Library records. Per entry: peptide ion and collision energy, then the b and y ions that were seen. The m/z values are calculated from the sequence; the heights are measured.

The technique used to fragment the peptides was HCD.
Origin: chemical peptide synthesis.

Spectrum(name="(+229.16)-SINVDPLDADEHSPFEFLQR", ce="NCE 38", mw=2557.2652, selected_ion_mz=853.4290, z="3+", ions=[
    (175.12, 14, "y1"),
    (303.18, 4, "y2"),
    (317.20, 11, "b1"),
    (416.26, 4, "y3"),
    (430.29, 11, "b2"),
    (468.75, 1, "y7++"),
    (544.33, 28, "b3"),
    (563.33, 13, "y4"),
    (580.80, 3, "y9++"),
    (643.40, 17, "b4"),
    (692.37, 4, "y5"),
    (738.35, 2, "y12++"),
    (758.42, 100, "b5"),
    (768.38, 5, "b12++"),
    (795.86, 1, "y13++"),
    (811.90, 5, "b13++"),
    (839.44, 5, "y6"),
    (855.48, 3, "b6"),
    (900.93, 5, "y15++"),
    (936.49, 60, "y7"),
    (968.56, 5, "b7"),
    (1023.53, 32, "y8"),
    (1083.59, 11, "b8"),
    (1154.63, 2, "b9"),
    (1160.58, 9, "y9"),
    (1269.65, 7, "b10"),
    (1289.63, 3, "y10"),
    (1398.69, 8, "b11"),
    (1404.65, 2, "y11"),
    (1475.69, 2, "y12"),
    (1590.72, 1, "y13")
])

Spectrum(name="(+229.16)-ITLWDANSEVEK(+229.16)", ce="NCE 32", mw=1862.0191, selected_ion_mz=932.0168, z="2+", ions=[
    (343.25, 86, "b1"),
    (376.28, 69, "y1"),
    (444.30, 68, "b2"),
    (505.32, 45, "y2"),
    (557.39, 73, "b3"),
    (604.39, 36, "y3"),
    (653.83, 2, "y9++"),
    (733.43, 14, "y4"),
    (743.47, 30, "b4"),
    (820.46, 26, "y5"),
    (858.49, 100, "b5"),
    (929.53, 19, "b6"),
    (934.50, 24, "y6"),
    (1005.54, 80, "y7"),
    (1043.57, 16, "b7"),
    (1120.57, 47, "y8"),
    (1130.60, 8, "b8"),
    (1259.65, 18, "b9"),
    (1306.65, 45, "y9"),
    (1358.72, 12, "b10"),
    (1419.73, 18, "y10"),
    (1487.76, 15, "b11"),
    (1520.78, 38, "y11")
])

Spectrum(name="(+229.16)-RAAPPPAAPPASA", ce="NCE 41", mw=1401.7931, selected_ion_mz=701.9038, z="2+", ions=[
    (177.09, 5, "y2"),
    (248.12, 4, "y3"),
    (345.18, 31, "y4"),
    (386.27, 7, "b1"),
    (410.26, 19, "b6++"),
    (442.23, 100, "y5"),
    (445.77, 30, "b7++"),
    (457.31, 4, "b2"),
    (481.29, 39, "b8++"),
    (513.27, 2, "y6"),
    (528.35, 12, "b3"),
    (529.82, 12, "b9++"),
    (613.86, 2, "b11++"),
    (625.40, 2, "b4"),
    (681.36, 3, "y8"),
    (722.45, 2, "b5"),
    (890.54, 20, "b7"),
    (961.58, 42, "b8")
])

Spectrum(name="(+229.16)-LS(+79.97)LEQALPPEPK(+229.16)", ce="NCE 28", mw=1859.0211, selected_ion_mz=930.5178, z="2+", ions=[
    (343.25, 6, "b1"),
    (376.28, 3, "y1"),
    (473.33, 48, "y2"),
    (510.25, 3, "b2"),
    (602.37, 3, "y3"),
    (623.34, 2, "b3"),
    (699.42, 9, "y4"),
    (752.38, 5, "b4"),
    (796.48, 100, "y5"),
    (880.44, 6, "b5"),
    (909.56, 9, "y6"),
    (951.47, 9, "b6"),
    (980.60, 4, "y7"),
    (1064.56, 30, "b7"),
    (1108.66, 2, "y8"),
    (1237.70, 2, "y9"),
    (1350.78, 1, "y10"),
    (1387.71, 3, "b10")
])

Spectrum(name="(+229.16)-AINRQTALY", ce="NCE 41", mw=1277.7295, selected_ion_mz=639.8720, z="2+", ions=[
    (182.08, 35, "y1"),
    (295.17, 23, "y2"),
    (301.21, 85, "b1"),
    (342.72, 70, "b4++"),
    (406.75, 17, "b5++"),
    (414.29, 100, "b2"),
    (457.27, 50, "b6++"),
    (492.79, 53, "b7++"),
    (528.33, 87, "b3"),
    (549.34, 22, "b8++"),
    (684.44, 36, "b4"),
    (751.41, 18, "y6"),
    (865.45, 20, "y7"),
    (913.54, 23, "b6"),
    (978.54, 34, "y8"),
    (984.58, 14, "b7")
])

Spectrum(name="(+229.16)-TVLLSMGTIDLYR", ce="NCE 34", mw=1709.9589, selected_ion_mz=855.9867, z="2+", ions=[
    (175.12, 41, "y1"),
    (331.22, 54, "b1"),
    (338.18, 7, "y2"),
    (430.29, 60, "b2"),
    (451.27, 100, "y3"),
    (543.37, 59, "b3"),
    (566.29, 7, "y4"),
    (656.45, 36, "b4"),
    (679.38, 3, "y5"),
    (743.49, 22, "b5"),
    (780.43, 3, "y6"),
    (837.45, 13, "y7"),
    (874.53, 9, "b6"),
    (931.55, 7, "b7"),
    (968.49, 7, "y8"),
    (1032.60, 7, "b8"),
    (1055.52, 25, "y9"),
    (1145.68, 2, "b9"),
    (1168.60, 18, "y10"),
    (1260.71, 18, "b10"),
    (1281.69, 16, "y11"),
    (1373.79, 3, "b11"),
    (1380.76, 10, "y12"),
    (1536.85, 1, "b12")
])

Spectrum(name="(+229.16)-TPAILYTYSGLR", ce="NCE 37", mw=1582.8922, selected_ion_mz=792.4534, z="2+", ions=[
    (175.12, 28, "y1"),
    (288.20, 3, "y2"),
    (331.22, 76, "b1"),
    (345.22, 4, "y3"),
    (432.26, 4, "y4"),
    (499.31, 14, "b3"),
    (595.32, 6, "y5"),
    (612.39, 23, "b4"),
    (696.37, 9, "y6"),
    (725.48, 26, "b5"),
    (859.43, 18, "y7"),
    (888.54, 10, "b6"),
    (972.51, 21, "y8"),
    (989.59, 7, "b7"),
    (1085.60, 9, "y9"),
    (1152.65, 2, "b8"),
    (1156.64, 8, "y10"),
    (1239.68, 2, "b9"),
    (1253.69, 100, "y11"),
    (1296.70, 2, "b10")
])

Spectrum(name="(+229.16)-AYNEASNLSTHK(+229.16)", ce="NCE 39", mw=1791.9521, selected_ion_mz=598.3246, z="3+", ions=[
    (257.17, 52, "y2++"),
    (301.21, 19, "b1"),
    (307.69, 22, "y3++"),
    (351.21, 23, "y4++"),
    (376.28, 100, "y1"),
    (407.75, 7, "y5++"),
    (464.27, 22, "b2"),
    (513.33, 74, "y2"),
    (578.31, 38, "b3"),
    (614.38, 33, "y3"),
    (701.41, 71, "y4"),
    (707.36, 82, "b4"),
    (778.39, 43, "b5"),
    (814.50, 10, "y5"),
    (865.43, 34, "b6"),
    (979.47, 57, "b7")
])

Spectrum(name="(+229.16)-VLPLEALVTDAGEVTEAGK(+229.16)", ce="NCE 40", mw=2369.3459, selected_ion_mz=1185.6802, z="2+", ions=[
    (329.24, 100, "b1"),
    (376.28, 15, "y1"),
    (433.30, 26, "y2"),
    (442.32, 78, "b2"),
    (504.33, 30, "y3"),
    (539.38, 6, "b3"),
    (633.38, 12, "y4"),
    (652.46, 12, "b4"),
    (734.42, 22, "y5"),
    (781.50, 27, "b5"),
    (833.49, 12, "y6"),
    (852.54, 27, "b6"),
    (962.54, 4, "y7"),
    (965.62, 18, "b7"),
    (1019.56, 12, "y8"),
    (1021.56, 1, "y18++"),
    (1064.69, 10, "b8"),
    (1090.59, 23, "y9"),
    (1165.74, 2, "b9"),
    (1205.62, 7, "y10"),
    (1280.77, 6, "b10"),
    (1306.67, 15, "y11"),
    (1351.80, 1, "b11"),
    (1405.74, 7, "y12"),
    (1518.82, 4, "y13"),
    (1537.87, 2, "b13"),
    (1589.86, 3, "y14"),
    (1718.90, 1, "y15"),
    (1929.04, 4, "y17")
])